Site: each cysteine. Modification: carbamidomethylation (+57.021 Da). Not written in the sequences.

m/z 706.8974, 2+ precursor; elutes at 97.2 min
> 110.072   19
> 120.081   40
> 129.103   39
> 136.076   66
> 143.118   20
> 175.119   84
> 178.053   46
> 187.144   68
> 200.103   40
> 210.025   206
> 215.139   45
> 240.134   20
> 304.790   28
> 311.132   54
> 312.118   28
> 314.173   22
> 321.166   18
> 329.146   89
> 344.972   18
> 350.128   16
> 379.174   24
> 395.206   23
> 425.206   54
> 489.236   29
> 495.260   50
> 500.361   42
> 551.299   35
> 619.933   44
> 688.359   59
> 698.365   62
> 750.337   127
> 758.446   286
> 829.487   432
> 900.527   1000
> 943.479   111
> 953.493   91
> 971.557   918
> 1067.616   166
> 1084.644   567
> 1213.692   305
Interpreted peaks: {"y1+": 175.12, "b2+": 200.10, "b3-H2O+": 311.13, "b3-NH3+": 312.12, "internal AEL": 314.17, "b3+": 329.15, "b4-NH3+": 425.21, "b5-H2O+": 495.26, "y7+": 758.45, "y8+": 829.49, "y9+": 900.53, "y10+": 971.56, "y11-NH3+": 1067.62, "y11+": 1084.64, "y12+": 1213.69}
First choice: QAELAAASLQALAR
P(correct): 99%
PTMs: none
Formula: C60H105N19O20
Error: +1.4 ppm
Backbone bonds with an ion: 7 of 13
Precursor neutral mass: 1411.780 Da
Residues whose order the peaks leave open: Q1-A2, S8-A13

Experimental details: Sample species: Chlamydomonas reinhardtii. Lipid droplets isolated by sucrose gradient flotation from French-press lysed N-starved cells, detergent and salt washed, trypsin digested, nanoLC-MS/MS on Q Exactive HF, label-free. Digestion enzyme: trypsin. Recorded on Q Exactive HF.